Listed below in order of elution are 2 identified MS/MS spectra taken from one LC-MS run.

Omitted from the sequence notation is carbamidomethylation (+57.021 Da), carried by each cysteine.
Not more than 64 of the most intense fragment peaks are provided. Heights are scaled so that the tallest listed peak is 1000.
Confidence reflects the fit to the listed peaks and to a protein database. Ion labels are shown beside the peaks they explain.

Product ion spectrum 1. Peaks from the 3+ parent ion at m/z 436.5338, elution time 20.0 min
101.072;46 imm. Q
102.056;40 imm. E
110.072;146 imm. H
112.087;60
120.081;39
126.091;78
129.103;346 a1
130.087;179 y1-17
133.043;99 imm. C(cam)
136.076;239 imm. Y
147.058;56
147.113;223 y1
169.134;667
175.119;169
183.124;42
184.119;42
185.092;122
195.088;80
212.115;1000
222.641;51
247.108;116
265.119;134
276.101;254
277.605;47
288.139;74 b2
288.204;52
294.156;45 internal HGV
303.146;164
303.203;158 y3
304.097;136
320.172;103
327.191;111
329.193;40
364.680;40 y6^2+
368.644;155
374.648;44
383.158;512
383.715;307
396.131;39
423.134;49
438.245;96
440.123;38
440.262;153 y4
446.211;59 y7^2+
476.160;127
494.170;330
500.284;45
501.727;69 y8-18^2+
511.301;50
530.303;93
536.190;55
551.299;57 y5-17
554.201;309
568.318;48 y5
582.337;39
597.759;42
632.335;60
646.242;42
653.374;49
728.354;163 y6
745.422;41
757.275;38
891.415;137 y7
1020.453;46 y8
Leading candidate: (carb)-LMEYCQHGVK (confidence 0.99)

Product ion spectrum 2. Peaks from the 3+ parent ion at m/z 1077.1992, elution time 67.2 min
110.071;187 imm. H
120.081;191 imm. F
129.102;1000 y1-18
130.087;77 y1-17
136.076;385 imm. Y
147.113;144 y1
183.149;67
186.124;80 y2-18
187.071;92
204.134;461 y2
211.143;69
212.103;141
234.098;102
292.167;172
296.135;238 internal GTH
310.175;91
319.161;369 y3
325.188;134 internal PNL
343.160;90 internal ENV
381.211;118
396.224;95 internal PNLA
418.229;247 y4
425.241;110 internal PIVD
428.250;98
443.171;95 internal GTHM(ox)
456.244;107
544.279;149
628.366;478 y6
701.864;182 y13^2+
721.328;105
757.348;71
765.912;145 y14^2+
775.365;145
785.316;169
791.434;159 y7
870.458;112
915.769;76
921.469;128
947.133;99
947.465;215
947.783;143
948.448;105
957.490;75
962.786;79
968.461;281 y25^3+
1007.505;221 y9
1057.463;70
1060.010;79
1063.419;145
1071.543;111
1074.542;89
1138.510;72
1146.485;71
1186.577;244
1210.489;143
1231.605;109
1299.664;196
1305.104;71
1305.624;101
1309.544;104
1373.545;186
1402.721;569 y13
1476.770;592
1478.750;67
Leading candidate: GLRGTHM(ox)ENVYDFYKPNLASEYPIVDGK (confidence 0.90)

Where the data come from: The specimen is from Homo sapiens. Sample details: material: liver tissue; method: LC-MS/MS, Q Exactive HF. Enzyme: trypsin. Fragmentation was done with HCD.